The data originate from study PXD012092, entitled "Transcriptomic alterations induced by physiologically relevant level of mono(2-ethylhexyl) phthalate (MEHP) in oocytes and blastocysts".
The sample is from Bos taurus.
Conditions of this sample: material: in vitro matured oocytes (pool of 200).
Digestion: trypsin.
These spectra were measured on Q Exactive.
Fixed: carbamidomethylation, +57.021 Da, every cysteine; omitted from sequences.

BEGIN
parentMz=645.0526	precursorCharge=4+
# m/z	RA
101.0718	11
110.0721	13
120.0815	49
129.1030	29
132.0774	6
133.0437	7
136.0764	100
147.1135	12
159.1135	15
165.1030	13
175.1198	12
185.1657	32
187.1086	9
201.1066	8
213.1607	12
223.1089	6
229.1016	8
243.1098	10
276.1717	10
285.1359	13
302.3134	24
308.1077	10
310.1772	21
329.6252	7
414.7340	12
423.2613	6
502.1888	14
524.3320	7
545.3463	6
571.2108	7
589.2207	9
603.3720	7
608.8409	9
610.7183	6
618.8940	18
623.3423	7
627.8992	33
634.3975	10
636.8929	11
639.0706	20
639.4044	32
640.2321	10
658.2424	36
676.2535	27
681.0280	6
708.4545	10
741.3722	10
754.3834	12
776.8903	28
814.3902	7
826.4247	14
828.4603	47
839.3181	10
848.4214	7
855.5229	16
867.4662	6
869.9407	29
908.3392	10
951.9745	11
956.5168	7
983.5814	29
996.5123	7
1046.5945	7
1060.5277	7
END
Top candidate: HFGCSSYSVANNEKEIMAEIYK (0.99)
PTMs: only the fixed ones; Formula: C112H169N29O37S2; Theoretical neutral mass: 2576.1676 Da; Cleavages seen: 15 of 21; Precursor neutral mass: 2576.181 Da
Assigned peaks:
110.0721 → immonium H
120.0815 → immonium F
129.1030 → y1-H2O
133.0437 → immonium C(cam)
136.0764 → immonium Y
147.1135 → y1
159.1135 → int SV-CO
187.1086 → int SV
285.1359 → b2
310.1772 → y2
329.6252 → b6-H2O^2
423.2613 → y3
502.1888 → b4
571.2108 → b5-H2O
589.2207 → b5
623.3423 → y5
658.2424 → b6-H2O
676.2535 → b6
741.3722 → y12^2
754.3834 → y6
776.8903 → y13^2
826.4247 → y14^2
839.3181 → b7
867.4662 → y7
869.9407 → y15^2
908.3392 → b8-H2O
996.5123 → y8